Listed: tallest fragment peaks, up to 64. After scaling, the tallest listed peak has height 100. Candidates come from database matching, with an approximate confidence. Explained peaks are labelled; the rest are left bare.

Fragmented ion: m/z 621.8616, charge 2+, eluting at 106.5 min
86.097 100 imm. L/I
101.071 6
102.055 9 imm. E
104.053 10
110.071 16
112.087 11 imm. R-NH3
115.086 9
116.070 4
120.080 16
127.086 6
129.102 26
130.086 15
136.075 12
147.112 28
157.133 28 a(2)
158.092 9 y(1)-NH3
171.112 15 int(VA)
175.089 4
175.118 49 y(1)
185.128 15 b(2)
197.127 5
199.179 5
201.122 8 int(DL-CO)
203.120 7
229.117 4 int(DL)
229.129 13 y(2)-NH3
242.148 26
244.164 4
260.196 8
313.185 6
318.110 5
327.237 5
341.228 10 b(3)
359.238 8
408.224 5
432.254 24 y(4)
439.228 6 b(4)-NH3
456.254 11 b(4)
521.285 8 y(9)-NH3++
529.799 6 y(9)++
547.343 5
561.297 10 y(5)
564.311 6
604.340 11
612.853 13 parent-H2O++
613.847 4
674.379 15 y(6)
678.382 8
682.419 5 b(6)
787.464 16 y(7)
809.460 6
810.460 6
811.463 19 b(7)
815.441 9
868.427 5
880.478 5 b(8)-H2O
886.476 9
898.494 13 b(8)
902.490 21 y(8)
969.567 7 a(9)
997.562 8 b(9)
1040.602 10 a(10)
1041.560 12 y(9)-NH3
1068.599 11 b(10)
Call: ALRDLLESVAR
Estimated confidence: 99%
Modifications: none; Calculated monoisotopic mass: 1241.7092 Da; Error: -0.4 ppm; Share of listed intensity explained: 61%; Bonds covered: 9 of 10; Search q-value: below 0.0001; Precursor neutral mass: 1241.709 Da; Stretches of unproven order: A1-L2

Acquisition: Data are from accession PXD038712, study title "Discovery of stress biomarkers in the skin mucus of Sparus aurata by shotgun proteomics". Sample origin: Sparus aurata. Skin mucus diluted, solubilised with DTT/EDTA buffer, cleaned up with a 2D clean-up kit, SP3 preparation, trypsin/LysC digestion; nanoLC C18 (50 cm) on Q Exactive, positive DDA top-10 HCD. Experimental condition: material: skin mucus; treatment: hypoxia. enzyme=trypsin. The spectra were recorded on Q Exactive.